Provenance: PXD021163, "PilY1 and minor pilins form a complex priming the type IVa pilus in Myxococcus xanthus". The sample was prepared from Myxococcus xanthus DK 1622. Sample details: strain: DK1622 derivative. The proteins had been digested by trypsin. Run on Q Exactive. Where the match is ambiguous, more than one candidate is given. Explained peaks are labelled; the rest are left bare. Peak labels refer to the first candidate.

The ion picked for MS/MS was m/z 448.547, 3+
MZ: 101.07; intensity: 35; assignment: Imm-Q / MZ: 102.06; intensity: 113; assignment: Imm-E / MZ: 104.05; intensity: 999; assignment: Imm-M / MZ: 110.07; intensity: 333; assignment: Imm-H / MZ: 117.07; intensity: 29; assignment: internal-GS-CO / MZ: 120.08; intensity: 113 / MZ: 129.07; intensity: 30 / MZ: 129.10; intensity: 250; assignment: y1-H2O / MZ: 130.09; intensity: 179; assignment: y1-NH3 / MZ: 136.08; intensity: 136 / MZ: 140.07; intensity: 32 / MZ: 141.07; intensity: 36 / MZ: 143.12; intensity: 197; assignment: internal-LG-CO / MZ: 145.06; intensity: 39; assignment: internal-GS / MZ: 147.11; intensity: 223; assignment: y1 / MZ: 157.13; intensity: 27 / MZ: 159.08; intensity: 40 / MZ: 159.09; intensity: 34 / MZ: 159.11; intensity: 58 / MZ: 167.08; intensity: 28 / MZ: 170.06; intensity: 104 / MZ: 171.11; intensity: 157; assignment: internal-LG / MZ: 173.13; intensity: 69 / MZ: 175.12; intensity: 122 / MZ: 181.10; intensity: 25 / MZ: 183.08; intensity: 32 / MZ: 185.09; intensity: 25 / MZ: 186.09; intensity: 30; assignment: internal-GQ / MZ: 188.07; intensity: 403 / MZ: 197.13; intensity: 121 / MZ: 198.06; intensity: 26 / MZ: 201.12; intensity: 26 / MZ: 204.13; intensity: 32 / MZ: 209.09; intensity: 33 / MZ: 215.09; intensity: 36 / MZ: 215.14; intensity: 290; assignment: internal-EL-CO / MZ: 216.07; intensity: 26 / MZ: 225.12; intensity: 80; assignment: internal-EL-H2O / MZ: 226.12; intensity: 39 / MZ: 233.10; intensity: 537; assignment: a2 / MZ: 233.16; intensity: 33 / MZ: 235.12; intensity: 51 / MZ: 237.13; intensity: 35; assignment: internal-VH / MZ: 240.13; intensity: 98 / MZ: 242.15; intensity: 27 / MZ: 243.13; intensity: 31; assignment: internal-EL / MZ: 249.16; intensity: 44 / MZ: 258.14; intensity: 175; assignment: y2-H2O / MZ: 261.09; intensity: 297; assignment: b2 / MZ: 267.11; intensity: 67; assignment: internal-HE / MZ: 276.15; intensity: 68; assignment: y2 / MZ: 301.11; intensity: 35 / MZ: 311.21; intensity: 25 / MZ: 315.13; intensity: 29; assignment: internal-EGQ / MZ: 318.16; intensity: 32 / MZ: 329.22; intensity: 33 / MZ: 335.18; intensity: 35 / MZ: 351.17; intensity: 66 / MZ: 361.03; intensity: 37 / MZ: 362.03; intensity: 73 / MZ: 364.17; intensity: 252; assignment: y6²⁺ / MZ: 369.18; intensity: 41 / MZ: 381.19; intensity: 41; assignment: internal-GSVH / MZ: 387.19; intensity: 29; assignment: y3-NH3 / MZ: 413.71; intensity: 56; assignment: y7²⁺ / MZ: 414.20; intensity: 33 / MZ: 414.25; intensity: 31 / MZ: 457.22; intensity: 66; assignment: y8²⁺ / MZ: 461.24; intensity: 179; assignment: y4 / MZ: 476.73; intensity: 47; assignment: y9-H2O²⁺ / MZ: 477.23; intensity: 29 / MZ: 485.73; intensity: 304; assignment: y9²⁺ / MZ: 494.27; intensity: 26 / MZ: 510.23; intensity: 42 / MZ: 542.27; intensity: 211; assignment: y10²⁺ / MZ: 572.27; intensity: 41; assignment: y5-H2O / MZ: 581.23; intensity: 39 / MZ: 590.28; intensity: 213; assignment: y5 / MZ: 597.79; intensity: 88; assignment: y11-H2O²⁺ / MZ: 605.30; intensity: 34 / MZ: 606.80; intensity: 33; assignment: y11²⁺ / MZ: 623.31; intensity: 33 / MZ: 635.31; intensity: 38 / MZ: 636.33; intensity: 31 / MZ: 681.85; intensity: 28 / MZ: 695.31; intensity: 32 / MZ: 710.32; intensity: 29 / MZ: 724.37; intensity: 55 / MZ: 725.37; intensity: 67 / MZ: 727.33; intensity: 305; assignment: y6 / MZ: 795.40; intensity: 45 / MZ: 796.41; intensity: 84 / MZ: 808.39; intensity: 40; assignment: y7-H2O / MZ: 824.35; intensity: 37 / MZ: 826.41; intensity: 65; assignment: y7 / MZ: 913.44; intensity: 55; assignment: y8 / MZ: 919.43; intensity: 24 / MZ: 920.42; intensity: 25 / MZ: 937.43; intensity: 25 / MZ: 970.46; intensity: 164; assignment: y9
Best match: MELGSVHEGQEK [firm, 99%]
PTMs: none
Elemental formula: C55H90N16O21S
Theoretical neutral mass: 1342.6187 Da
Bonds covered: 10 of 11
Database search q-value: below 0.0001
Taxon: Myxococcus xanthus
Precursor neutral mass: 1342.619 Da